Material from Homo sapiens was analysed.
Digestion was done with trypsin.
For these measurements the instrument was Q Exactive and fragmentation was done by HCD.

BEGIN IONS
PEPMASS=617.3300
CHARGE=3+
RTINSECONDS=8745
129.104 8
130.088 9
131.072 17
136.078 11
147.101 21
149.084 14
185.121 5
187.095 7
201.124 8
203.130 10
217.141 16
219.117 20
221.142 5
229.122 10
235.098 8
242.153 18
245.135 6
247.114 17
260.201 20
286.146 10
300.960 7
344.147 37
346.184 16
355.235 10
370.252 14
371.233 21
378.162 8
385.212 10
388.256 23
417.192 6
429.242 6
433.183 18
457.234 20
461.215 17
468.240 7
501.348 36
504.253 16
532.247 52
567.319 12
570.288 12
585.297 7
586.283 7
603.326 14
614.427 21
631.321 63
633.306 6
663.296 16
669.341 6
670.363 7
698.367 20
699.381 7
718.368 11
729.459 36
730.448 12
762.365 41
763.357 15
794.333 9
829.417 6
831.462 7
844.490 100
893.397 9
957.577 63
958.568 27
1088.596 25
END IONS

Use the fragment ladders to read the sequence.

Converting the precursor at m/z 617.3300 (3+) to neutral mass gives 1848.968 Da.

Start at 19.018 (water plus a proton) and follow the y series from the C-terminus:
y2 260.201: +241.183 = a gap (could be K + L/I, in either order)
y3 388.256: +128.055 = Q
y4 501.348: +113.092 = L/I
y5 614.427: +113.079 = L/I
y6 729.459: +115.032 = D
y7 844.490: +115.031 = D
y8 957.577: +113.087 = L/I
From: last y ion; to: whole peptide (MH+); difference: 892.40 = a gap, left open

The b series goes from the N-terminus, and its starting value is a proton (1.007):
b2 247.114: +246.107 = a gap (could be M(+15.99) + V, in either order)
b3 346.184: +99.070 = V
b4 461.215: +115.031 = D
b5 532.247: +71.032 = A
b6 631.321: +99.074 = V
b7 762.365: +131.044 = M
b8 893.397: +131.032 = M

So far the sequence reads [gap 246.107]VDAVMMLDDLLQ[gap 241.183], with masses in place of the unread parts. L stands for leucine or isoleucine, which have the same mass.

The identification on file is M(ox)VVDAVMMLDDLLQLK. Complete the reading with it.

M(ox)V accounts for the 246.107 gap (calc. 246.104).
LK accounts for the 241.183 gap (calc. 241.179).
Whole peptide: calculated 1848.940 Da, measured 1848.968.

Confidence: 99%
Labelled peaks: 260.201 -> y2+, 388.256 -> y3+, 501.348 -> y4+, 614.427 -> y5+, 729.459 -> y6+, 844.490 -> y7+, 957.577 -> y8+, 1088.596 -> y9+, 247.114 -> b2+, 346.184 -> b3+, 461.215 -> b4+, 532.247 -> b5+, 631.321 -> b6+, 762.365 -> b7+, 893.397 -> b8+, 129.104 -> y1-H2O+, 130.088 -> y1-NH3+, 370.252 -> y3-H2O+, 371.233 -> y3-NH3+, 567.319 -> b6-CH4SO+, 698.367 -> b7-CH4SO+, 219.117 -> a2+, 504.253 -> a5+, 603.326 -> a6+, 201.124 -> internal LD-CO, 217.141 -> internal ML-CO, 229.122 -> internal LD, 242.153 -> internal LQ, 245.135 -> internal ML, 286.146 -> internal VDA, 344.147 -> internal LDD, 385.212 -> internal VVDA, 457.234 -> internal LDDL